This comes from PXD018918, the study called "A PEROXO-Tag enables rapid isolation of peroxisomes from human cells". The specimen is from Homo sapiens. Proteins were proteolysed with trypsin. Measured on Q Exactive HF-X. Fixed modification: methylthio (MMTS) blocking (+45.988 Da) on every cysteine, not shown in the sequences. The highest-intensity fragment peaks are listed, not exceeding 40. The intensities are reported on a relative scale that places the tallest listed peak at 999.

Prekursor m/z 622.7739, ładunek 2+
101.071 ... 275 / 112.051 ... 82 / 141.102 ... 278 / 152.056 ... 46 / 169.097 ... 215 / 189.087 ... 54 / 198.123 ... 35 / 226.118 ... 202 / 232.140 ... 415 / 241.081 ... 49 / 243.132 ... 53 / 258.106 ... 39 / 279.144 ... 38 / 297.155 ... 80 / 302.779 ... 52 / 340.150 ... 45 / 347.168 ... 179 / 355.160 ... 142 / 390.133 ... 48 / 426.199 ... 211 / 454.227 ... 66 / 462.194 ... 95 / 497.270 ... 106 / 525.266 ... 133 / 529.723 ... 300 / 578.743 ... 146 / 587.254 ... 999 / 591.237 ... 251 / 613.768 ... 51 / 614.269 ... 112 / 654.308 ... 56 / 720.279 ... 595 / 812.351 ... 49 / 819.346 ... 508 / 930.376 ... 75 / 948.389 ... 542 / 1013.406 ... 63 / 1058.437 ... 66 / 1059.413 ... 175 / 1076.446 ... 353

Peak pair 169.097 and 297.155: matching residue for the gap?
Measured gap 128.058 versus residue mass 128.059: a match to glutamine (Q).

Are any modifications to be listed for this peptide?
No reportable modification.

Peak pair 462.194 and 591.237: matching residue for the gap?
A difference of 129.043 is observed; it matches glutamate (E), residue mass 129.043.

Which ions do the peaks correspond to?
232.140,y2
347.168,y3
462.194,y4
591.237,y5
720.279,y6
819.346,y7
948.389,y8
1076.446,y9
587.254,y10++
169.097,b2
297.155,b3
426.199,b4
525.266,b5
654.308,b6
1013.406,b9
930.376,y8-H2O
1058.437,y9-H2O
1059.413,y9-NH3
529.723,y9-H2O++
578.743,y10-NH3++
279.144,b3-H2O
141.102,a2
497.270,a5
613.768,precursor-H2O++
198.123,internal-PQ-CO
226.118,internal-PQ
258.106,internal-QE
355.160,internal-PQE
454.227,internal-PQEV
101.071,imm(Q)

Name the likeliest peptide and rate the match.
APQEVEEDDGR
How sure: confident, 99%

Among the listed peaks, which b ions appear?
b2, b3, b4, b5, b6 and b9.

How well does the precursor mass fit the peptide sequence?
Calc. m/z 622.7731, error +1.3 ppm.